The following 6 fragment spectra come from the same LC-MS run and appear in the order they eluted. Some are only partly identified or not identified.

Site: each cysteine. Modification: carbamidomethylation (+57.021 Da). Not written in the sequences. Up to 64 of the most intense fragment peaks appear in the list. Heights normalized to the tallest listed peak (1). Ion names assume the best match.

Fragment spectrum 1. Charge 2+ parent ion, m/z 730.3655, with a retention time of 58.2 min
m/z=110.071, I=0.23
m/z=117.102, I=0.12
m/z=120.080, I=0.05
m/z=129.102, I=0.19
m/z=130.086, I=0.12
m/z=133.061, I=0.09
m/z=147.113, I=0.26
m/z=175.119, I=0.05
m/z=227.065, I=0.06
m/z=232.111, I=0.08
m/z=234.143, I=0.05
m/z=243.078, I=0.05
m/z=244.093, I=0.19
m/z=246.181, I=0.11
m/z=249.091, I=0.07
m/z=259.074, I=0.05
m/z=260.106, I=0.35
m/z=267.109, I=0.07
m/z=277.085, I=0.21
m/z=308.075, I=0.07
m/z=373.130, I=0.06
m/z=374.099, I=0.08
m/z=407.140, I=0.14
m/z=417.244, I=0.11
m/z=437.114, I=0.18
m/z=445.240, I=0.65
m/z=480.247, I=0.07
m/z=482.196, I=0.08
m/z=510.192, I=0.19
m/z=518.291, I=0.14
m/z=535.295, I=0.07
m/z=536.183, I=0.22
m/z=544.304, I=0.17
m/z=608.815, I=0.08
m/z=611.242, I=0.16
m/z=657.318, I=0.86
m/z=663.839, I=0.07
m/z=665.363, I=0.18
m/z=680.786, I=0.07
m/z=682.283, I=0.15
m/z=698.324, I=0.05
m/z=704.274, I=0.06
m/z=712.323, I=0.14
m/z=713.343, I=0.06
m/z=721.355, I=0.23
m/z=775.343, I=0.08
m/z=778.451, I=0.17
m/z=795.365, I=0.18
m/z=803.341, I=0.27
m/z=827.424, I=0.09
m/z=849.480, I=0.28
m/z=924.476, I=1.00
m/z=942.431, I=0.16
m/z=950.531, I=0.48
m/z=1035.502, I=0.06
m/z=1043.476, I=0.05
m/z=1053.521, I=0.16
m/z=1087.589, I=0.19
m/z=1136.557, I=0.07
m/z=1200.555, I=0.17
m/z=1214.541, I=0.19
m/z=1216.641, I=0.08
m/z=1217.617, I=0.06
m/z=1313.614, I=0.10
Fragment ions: b12++ at 657.32, y9+ at 950.53, y8+ at 849.48, y1+ at 147.11, parent-H2O++ at 721.36, imm(H) at 110.07, b4+ at 510.19, b11+ at 1214.54, y10+ at 1087.59, b2+ at 244.09, y1-H2O+ at 129.10, b7+ at 795.37, y6+ at 665.36, y7+ at 778.45, y10++ at 544.30, b5+ at 611.24, b8+ at 942.43, b6+ at 682.28, y5+ at 518.29, y1-NH3+ at 130.09, y2+ at 246.18, y4+ at 417.24, b12+ at 1313.61, y11++ at 608.82, a4+ at 482.20, y11+ at 1216.64, y10-H2O++ at 535.30, int EH at 267.11, y12-H2O++ at 663.84, b3+ at 373.13, b2-NH3+ at 227.07, imm(F) at 120.08, b9+ at 1043.48
Rank 1: DQEHTALFTGNVK
Estimated confidence: near certain, 99%
Not ruled out: none
Formula: C63H98N18O22
Precursor mass error: +4.2 ppm
Cleavages seen: 10 of 12
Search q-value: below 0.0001
Neutral mass: 1458.716 Da
Order taken from the database: D1-Q2, G10-N11
Probable co-eluting peptide: VCM[+15.9949]EPGIPDPNSK [z=2] - y2+ at 234.14, b2+ at 260.11, b3+ at 407.14, y4+ at 445.24, b4+ at 536.18, b7+ at 803.34, y8+ at 827.42, y9+ at 924.48, y10+ at 1053.52, y11+ at 1200.56

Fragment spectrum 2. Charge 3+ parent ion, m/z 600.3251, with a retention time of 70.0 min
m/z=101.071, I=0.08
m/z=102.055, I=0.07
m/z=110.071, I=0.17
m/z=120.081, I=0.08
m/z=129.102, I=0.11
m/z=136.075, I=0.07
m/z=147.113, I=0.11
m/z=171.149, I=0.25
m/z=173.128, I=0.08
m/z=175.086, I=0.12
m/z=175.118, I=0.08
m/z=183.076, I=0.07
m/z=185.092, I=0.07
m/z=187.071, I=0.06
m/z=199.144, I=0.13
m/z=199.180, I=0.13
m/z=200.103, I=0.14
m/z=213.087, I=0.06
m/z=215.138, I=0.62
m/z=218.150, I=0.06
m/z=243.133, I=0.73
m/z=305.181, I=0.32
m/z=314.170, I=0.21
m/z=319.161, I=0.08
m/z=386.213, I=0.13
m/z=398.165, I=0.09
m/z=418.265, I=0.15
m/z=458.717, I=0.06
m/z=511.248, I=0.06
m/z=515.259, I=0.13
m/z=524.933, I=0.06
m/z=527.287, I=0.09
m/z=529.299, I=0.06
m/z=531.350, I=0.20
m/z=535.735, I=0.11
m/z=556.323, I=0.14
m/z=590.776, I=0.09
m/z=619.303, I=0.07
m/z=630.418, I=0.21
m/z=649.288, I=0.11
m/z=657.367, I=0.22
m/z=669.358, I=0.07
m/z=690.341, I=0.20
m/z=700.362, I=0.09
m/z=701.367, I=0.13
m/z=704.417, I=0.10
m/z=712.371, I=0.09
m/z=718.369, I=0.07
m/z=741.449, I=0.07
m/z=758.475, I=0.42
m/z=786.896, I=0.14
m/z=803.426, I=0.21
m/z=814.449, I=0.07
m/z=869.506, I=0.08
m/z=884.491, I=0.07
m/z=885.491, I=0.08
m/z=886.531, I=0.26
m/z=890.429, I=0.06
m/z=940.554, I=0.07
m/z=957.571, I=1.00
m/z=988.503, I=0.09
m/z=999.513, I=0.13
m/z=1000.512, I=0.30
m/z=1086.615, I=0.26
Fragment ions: y6+ at 657.37, imm(H) at 110.07, y14++ at 786.90, y5+ at 556.32, a2+ at 199.18, b9++ at 515.26, y9+ at 999.51, y3+ at 386.21, y1+ at 175.12, y13++ at 718.37, y8+ at 884.49, y14+++ at 524.93
Rank 1: LLHDALHDNLTGLPNR
Estimated confidence: very likely, 90%
Not ruled out: none
Formula: C78H127N25O24
Precursor mass error: +2.7 ppm
Cleavages seen: 9 of 15
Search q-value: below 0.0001
Neutral mass: 1797.953 Da
Order taken from the database: D4-H7, G12-L13, P14-N15
Probable co-eluting peptide: IEAQQVLISAK [z=2] - y1+ at 147.11, y2+ at 218.15, b2+ at 243.13, y3+ at 305.18, b3+ at 314.17, y4+ at 418.27, y5+ at 531.35, y6+ at 630.42, b6+ at 669.36, y7+ at 758.48, y8+ at 886.53, y9+ at 957.57, y10+ at 1086.62

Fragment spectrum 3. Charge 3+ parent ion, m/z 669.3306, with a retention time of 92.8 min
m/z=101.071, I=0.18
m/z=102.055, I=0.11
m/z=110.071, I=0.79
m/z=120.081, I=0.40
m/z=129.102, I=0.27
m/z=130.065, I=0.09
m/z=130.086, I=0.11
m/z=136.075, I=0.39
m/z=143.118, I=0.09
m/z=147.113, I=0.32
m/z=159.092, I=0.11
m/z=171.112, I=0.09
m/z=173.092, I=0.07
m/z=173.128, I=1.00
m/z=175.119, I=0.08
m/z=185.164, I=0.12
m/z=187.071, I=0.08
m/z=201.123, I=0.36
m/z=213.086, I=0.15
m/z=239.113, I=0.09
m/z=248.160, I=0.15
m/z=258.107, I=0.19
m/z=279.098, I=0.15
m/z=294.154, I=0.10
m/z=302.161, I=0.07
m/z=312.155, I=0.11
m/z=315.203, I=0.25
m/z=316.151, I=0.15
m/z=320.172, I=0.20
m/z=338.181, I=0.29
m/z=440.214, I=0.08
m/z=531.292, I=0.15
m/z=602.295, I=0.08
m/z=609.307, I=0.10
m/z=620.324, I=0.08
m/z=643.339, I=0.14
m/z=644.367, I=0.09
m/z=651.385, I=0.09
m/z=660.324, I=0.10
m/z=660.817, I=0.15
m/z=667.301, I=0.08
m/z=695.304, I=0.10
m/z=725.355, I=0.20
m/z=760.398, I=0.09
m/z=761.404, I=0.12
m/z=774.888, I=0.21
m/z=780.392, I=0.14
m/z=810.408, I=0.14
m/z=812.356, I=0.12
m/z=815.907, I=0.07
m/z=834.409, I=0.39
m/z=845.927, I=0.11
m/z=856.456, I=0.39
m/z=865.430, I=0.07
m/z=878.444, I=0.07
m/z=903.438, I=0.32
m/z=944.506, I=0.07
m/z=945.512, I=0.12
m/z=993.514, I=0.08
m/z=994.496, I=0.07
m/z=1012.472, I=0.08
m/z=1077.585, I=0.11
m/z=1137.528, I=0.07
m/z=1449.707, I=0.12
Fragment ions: a2+ at 173.13, b2+ at 201.12, y1+ at 147.11, y18++ at 903.44, y1-H2O+ at 129.10, y15++ at 774.89, y14++ at 725.36, int DAA at 258.11, b3+ at 316.15, y16++ at 810.41, y14+ at 1449.71, y17++ at 845.93, y1-NH3+ at 130.09, imm(E) at 102.06, y10+ at 1077.59, y6+ at 620.32, b5-H2O+ at 440.21
Rank 1: TVDAAVGDAESELKSTLGDK
Estimated confidence: very likely, 90%
Not ruled out: none
Formula: C83H140N22O35
Precursor mass error: -7.6 ppm
Cleavages seen: 8 of 19
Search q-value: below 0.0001
Neutral mass: 2004.970 Da
Order taken from the database: T1-V2, G7-E10, S11-K14, S15-D19

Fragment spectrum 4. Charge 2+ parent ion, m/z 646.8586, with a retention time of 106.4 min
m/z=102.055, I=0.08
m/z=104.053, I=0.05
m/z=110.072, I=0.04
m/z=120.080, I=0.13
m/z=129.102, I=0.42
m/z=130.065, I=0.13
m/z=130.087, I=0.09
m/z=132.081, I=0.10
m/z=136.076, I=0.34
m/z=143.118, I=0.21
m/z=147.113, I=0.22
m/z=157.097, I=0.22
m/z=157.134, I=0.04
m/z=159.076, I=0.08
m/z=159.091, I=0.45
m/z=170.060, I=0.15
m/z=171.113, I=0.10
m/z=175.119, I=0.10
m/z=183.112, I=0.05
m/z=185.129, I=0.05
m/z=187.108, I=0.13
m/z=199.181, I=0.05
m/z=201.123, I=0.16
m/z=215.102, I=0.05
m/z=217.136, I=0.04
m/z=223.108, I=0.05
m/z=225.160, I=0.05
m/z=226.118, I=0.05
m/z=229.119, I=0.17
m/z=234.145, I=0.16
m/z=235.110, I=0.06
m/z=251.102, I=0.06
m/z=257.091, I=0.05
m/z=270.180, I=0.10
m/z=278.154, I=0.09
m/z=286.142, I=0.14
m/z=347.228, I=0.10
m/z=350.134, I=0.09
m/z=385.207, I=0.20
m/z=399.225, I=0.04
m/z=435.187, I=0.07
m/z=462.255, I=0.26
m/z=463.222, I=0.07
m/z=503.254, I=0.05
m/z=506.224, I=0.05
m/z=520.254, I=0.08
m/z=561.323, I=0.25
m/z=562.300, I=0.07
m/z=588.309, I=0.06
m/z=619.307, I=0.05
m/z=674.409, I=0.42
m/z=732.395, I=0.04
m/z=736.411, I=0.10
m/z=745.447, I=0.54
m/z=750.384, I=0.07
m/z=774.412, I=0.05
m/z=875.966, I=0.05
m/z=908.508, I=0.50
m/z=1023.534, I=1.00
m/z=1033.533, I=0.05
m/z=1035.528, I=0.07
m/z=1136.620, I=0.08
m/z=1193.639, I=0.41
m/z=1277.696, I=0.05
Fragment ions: y9+ at 1023.53, y7+ at 745.45, y8+ at 908.51, a2+ at 129.10, y6+ at 674.41, y11+ at 1193.64, imm(Y) at 136.08, y4+ at 462.26, y5+ at 561.32, b2+ at 157.10, y1+ at 147.11, int GI-CO at 143.12, b4+ at 385.21, int ID at 229.12, y2+ at 234.15, int LS at 201.12, int GID at 286.14, int VD-CO at 187.11, y3+ at 347.23, b3+ at 270.18, int GI at 171.11, y1-NH3+ at 130.09, int DYA at 350.13, y10+ at 1136.62, int LS-H2O at 183.11, int AL at 185.13, int VD at 215.10, b6+ at 619.31, int AL-CO at 157.13, int ALVD at 399.23, b7+ at 732.40
Rank 1: VGIDYALVDLSK
Estimated confidence: near certain, 99%
Not ruled out: none
Formula: C59H97N13O19
Precursor mass error: +0.2 ppm
Cleavages seen: 11 of 11
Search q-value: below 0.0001
Neutral mass: 1291.703 Da
Order taken from the database: none

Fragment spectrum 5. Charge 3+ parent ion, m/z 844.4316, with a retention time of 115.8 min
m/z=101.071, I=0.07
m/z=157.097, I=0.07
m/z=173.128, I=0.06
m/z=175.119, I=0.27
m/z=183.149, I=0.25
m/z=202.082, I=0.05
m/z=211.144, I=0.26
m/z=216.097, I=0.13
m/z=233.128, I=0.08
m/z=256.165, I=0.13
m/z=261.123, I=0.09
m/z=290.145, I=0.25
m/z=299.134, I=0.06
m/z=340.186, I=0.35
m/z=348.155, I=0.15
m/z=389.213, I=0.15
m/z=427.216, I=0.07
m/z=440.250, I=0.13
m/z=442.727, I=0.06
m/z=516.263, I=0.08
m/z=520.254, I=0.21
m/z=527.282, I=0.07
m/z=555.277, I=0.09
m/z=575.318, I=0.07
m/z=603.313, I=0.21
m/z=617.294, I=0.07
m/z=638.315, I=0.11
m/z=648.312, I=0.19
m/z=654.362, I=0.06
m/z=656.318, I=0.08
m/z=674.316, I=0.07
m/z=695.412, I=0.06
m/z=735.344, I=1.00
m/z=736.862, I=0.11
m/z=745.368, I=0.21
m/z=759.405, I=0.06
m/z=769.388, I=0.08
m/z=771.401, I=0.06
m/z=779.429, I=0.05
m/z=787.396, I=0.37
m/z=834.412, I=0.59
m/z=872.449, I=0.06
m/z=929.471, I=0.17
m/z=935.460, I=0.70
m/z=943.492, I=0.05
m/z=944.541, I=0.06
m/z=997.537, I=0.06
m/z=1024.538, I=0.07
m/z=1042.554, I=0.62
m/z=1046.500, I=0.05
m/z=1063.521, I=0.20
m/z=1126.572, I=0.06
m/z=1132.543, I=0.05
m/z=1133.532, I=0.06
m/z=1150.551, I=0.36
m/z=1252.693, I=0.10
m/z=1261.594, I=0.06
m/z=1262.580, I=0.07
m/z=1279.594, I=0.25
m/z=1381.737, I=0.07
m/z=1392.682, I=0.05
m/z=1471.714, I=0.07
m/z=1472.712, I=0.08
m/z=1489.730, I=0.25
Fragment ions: y6+ at 735.34, y8+ at 935.46, b11+ at 1042.55, y7+ at 834.41, y10+ at 1150.55, int PIE at 340.19, y1+ at 175.12, int LP at 211.14, int LP-CO at 183.15, y11+ at 1279.59, y13+ at 1489.73, y2+ at 290.15, y4+ at 520.25, y13++ at 745.37, b6+ at 603.31, y9+ at 1063.52, y5+ at 648.31, b10+ at 929.47, int PYS at 348.16, y3+ at 389.21, int SQ at 216.10, b3+ at 256.17, int PATGL at 440.25, y13-NH3++ at 736.86, b13+ at 1252.69, int PY at 261.12, int PIESQ at 555.28, int PY-CO at 233.13, y13-NH3+ at 1472.71, b11-H2O+ at 1024.54, int PIES at 427.22, b14+ at 1381.74, y13-H2O+ at 1471.71, int PYSPAT at 617.29, b2+ at 157.10, imm(Q) at 101.07, a6+ at 575.32, y10-NH3+ at 1133.53, b9+ at 872.45, b8+ at 771.40, y9-NH3+ at 1046.50, y10-H2O+ at 1132.54, y12+ at 1392.68
Rank 1: VGVPYSPATGLPIESQTVSQMVDR
Estimated confidence: near certain, 99%
Not ruled out: none
Formula: C110H179N29O37S
Precursor mass error: -0.3 ppm
Cleavages seen: 19 of 23
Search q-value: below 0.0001
Neutral mass: 2530.273 Da
Order taken from the database: V1-G2, P4-S6, P7-A8

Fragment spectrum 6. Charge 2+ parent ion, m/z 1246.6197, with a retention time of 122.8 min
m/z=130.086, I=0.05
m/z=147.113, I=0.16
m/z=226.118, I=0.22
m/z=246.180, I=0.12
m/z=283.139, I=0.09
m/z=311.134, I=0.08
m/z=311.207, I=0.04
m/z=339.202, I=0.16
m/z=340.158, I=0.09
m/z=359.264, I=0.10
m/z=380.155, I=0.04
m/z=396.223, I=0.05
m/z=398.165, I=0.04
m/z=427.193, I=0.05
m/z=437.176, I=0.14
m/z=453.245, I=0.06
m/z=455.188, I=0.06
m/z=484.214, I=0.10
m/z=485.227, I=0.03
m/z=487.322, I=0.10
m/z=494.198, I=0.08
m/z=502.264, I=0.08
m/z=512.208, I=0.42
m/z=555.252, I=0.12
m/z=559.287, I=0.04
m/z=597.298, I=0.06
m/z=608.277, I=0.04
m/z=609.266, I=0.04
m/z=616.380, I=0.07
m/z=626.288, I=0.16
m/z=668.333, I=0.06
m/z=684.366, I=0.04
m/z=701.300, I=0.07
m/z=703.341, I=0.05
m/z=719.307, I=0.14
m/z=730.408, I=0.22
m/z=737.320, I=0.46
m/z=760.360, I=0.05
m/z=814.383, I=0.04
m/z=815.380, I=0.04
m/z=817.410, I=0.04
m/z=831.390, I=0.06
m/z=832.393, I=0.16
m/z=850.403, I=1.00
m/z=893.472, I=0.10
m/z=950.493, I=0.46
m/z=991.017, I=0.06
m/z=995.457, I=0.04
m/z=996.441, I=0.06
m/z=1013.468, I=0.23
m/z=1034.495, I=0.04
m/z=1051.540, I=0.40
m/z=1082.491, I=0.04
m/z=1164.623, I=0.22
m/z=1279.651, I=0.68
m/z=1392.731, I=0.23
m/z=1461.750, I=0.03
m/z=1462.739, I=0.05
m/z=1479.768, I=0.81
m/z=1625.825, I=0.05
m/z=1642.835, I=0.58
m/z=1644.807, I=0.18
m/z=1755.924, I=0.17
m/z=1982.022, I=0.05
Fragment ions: b10+ at 850.40, y13+ at 1479.77, y11+ at 1279.65, y14+ at 1642.84, y8+ at 950.49, b9+ at 737.32, b7+ at 512.21, y9+ at 1051.54, y12+ at 1392.73, b11+ at 1013.47, a3+ at 226.12, y6+ at 730.41, y10+ at 1164.62, y15+ at 1755.92, int PQL at 339.20, b10-H2O+ at 832.39, y1+ at 147.11, b9-H2O+ at 719.31, b6-H2O+ at 437.18, y2+ at 246.18, y3+ at 359.26, y4+ at 487.32, a7+ at 484.21, y7+ at 893.47, a4+ at 283.14, int GGPQ at 340.16, b7-H2O+ at 494.20, b4+ at 311.13, int PQLY at 502.26, b6+ at 455.19, b11-NH3+ at 996.44, y17++ at 991.02, y1-NH3+ at 130.09, y13-NH3+ at 1462.74, int GPQL at 396.22, a6+ at 427.19, b11-H2O+ at 995.46, b8+ at 609.27, b5-H2O+ at 380.16, b5+ at 398.17, b12-H2O+ at 1082.49, y13-H2O+ at 1461.75
Rank 1: [-17.0265]-QAAGSGGPQLYSIDLTGYNEQLVK
Estimated confidence: toss-up, 50%
Not ruled out: [-17.0265]-QAAGSGGPQLYSIDLTGYNEQIVK (toss-up, 50%)
Neutral mass: 2491.225 Da

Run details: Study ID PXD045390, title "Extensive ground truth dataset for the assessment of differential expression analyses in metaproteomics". Digest: trypsin. Precursors were fragmented using HCD; instrument: Orbitrap Exploris 480.